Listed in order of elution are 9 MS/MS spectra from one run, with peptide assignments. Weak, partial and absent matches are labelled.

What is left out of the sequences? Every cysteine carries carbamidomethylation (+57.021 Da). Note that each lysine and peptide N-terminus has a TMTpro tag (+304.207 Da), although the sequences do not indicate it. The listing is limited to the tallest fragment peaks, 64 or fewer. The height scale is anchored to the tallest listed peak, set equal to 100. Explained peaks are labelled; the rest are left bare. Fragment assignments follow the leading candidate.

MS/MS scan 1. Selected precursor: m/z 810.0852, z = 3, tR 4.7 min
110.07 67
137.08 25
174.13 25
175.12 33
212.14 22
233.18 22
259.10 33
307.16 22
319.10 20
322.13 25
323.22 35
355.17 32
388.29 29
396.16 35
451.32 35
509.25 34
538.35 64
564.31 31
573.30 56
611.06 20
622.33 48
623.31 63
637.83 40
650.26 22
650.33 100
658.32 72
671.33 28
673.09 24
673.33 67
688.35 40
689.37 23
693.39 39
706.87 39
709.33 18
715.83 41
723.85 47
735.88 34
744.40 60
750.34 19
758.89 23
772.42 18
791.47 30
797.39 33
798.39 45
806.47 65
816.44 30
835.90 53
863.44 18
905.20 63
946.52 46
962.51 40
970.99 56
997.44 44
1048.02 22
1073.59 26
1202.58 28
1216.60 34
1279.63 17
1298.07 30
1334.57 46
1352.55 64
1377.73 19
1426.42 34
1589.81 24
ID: not identified

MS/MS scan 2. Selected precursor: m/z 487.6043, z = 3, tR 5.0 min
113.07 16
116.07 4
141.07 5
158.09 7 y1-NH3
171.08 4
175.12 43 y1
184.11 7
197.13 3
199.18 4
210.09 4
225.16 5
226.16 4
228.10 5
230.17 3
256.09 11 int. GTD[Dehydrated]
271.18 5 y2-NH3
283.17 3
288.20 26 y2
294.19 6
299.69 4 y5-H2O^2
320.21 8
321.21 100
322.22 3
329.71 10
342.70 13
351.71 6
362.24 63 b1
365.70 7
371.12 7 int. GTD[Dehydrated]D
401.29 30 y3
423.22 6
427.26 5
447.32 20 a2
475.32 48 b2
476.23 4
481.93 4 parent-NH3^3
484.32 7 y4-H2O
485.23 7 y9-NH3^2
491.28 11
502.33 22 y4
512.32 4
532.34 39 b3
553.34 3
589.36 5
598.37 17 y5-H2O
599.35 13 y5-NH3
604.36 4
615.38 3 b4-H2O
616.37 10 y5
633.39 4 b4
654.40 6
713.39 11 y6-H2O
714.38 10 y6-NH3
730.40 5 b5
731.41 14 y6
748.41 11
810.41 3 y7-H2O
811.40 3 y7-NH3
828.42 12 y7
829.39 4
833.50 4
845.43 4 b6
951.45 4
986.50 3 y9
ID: GLGTD[Dehydrated]DNTLIR
Chance of being right: 85%
Residues the ladder does not order: none

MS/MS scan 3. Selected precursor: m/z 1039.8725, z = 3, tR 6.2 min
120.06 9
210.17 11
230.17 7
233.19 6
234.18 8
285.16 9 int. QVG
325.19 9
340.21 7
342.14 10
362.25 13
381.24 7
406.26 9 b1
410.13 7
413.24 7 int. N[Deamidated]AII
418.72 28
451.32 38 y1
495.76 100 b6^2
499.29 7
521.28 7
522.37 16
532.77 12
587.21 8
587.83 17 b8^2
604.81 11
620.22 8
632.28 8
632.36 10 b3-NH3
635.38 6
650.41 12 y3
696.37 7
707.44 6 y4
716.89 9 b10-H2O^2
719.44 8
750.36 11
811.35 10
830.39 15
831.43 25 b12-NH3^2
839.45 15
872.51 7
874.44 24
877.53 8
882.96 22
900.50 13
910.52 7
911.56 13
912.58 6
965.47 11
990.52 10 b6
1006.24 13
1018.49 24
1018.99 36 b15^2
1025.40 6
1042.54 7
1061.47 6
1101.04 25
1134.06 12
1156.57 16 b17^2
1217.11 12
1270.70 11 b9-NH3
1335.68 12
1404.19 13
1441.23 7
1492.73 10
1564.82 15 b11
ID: TSRPEN[Deamidated]AIIYNNNEDFQVGQAK
Chance of being right: 85%
Residues the ladder does not order: S2-N6, A7-I8, I9-N11, N12-D15, F16-Q17, Q20-A21

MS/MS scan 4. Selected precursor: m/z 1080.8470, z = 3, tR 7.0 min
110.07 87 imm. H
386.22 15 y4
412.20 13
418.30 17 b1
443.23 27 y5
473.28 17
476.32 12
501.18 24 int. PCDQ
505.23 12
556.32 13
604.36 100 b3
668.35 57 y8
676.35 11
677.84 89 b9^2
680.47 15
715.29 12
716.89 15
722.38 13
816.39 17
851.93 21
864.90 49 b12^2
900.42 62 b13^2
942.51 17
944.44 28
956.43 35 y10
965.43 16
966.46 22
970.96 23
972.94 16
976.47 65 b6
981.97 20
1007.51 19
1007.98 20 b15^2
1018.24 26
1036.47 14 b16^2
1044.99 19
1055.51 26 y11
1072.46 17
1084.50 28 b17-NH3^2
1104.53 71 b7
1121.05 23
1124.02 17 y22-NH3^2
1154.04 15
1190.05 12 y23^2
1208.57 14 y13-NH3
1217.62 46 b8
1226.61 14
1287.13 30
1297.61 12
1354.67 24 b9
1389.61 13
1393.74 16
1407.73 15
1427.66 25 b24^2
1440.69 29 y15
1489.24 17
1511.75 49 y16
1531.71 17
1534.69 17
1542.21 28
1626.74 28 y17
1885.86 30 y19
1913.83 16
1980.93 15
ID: LGEPCDQLHVCDASQGLVCQPGAGPGGR selected as M+1
Chance of being right: 99%
Residues the ladder does not order: G2-E3, P4-C5, V10-C11, S14-Q15, C19-Q20, P21-A23, P25-R28

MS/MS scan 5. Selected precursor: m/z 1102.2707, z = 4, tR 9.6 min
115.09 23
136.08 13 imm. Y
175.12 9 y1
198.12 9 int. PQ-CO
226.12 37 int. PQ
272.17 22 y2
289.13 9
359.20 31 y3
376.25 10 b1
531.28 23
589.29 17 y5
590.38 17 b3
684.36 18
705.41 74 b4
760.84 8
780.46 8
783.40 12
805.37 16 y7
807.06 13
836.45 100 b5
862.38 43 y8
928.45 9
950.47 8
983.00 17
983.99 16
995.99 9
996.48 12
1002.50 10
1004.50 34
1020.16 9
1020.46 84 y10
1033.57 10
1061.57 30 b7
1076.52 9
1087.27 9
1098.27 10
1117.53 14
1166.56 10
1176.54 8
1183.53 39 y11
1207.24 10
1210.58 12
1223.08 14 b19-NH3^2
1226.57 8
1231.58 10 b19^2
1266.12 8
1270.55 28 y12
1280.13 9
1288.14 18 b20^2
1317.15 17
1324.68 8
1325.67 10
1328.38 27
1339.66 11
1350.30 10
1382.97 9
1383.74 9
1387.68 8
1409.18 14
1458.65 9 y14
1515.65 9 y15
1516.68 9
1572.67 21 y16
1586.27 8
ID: ALTDMPQMRMELERPGGN[Deamidated]EITRGGSTSYGTGSETESPR selected as M+2
Chance of being right: 75%
Other contenders: ALTDMPQ[Deamidated]MRMELERPGGNEITRGGSTSYGTGSETESPR selected as M+2, probability 10%

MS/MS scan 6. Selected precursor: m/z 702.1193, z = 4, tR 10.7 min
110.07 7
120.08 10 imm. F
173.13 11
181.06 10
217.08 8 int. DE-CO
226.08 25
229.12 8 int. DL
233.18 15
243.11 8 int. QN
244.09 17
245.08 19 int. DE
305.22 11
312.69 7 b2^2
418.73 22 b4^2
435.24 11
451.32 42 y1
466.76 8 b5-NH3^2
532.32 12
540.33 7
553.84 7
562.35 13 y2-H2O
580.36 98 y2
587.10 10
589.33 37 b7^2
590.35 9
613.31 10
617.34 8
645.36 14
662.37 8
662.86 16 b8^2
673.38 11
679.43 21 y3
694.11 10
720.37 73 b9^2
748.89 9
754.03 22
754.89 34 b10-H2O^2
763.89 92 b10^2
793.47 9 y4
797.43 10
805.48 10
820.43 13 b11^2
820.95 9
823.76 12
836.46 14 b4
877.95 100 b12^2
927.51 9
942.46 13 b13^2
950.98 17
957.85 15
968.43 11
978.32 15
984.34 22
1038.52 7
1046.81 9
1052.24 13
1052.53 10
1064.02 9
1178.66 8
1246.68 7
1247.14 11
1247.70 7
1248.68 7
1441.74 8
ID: YRPDLIDFDSLDEQNVEK selected as M+1
Chance of being right: 99%
Residues the ladder does not order: Y1-R2, P3-D4, L5-D7

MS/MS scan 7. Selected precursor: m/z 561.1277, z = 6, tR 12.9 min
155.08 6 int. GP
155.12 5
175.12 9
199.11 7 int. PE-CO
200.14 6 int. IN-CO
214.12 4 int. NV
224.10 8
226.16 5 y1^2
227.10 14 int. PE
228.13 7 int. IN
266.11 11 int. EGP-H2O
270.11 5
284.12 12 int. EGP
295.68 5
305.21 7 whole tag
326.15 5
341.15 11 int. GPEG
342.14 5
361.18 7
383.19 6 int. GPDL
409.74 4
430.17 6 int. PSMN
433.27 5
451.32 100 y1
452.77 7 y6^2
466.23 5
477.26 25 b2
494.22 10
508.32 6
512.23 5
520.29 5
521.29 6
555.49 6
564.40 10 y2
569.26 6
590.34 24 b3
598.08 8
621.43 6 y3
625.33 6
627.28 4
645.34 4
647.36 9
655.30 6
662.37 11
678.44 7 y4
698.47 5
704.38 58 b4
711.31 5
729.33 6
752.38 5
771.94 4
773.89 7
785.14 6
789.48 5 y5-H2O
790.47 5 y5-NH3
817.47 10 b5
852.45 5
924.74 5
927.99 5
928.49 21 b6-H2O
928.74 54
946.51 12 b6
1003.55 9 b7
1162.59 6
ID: GDINIEGPSMNIEGPDLNVEGPEGGLK selected as M+2
Chance of being right: 90%
Residues the ladder does not order: G1-D2, P8-G21, P22-E23

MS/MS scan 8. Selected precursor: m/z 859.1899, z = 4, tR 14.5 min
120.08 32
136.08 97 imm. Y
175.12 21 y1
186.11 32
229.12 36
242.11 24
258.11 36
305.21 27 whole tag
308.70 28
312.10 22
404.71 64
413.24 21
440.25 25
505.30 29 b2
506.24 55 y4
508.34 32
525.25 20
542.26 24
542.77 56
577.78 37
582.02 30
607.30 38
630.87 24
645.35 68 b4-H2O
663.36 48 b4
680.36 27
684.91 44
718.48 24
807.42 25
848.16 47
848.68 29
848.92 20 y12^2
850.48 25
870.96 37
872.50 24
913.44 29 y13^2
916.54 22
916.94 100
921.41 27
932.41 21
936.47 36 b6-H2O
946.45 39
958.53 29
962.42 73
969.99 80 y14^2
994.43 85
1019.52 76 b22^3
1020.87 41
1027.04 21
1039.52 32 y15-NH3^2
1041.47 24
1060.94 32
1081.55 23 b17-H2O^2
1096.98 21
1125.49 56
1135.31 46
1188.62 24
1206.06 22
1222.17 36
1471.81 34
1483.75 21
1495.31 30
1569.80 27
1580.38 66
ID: EAASYQEALARLEEEGQSLKDEMAR selected as M+1
Chance of being right: 85%
Residues the ladder does not order: E1-A2, A3-S4, Y5-R11, E14-D21, M23-A24

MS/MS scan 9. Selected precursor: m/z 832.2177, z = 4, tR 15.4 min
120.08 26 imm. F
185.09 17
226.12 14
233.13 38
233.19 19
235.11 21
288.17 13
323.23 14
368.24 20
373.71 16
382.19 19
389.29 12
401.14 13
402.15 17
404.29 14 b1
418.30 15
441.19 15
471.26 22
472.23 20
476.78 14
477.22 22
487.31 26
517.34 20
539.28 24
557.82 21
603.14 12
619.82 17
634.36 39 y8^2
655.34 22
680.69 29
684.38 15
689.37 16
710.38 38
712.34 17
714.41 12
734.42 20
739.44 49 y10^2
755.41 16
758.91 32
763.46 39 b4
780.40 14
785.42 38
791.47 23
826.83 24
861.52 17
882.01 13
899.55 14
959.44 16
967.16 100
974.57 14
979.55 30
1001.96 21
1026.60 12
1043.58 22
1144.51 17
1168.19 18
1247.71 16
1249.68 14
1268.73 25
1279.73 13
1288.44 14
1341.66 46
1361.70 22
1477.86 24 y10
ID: VVPYFTQTPYSFLPLPTIKDAYR selected as M+1
Chance of being right: 30%

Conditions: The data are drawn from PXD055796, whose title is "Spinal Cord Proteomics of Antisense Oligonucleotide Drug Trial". Organism(s): Homo sapiens. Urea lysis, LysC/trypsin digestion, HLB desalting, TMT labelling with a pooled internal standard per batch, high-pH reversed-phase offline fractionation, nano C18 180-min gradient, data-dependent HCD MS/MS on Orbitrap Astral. Experimental condition: run type: fraction series; material: spinal cord tissue; extract: high-pH reversed-phase peptide fraction; fraction: 62. The protease here was trypsin. Precursors were fragmented using HCD; instrument: Orbitrap Astral.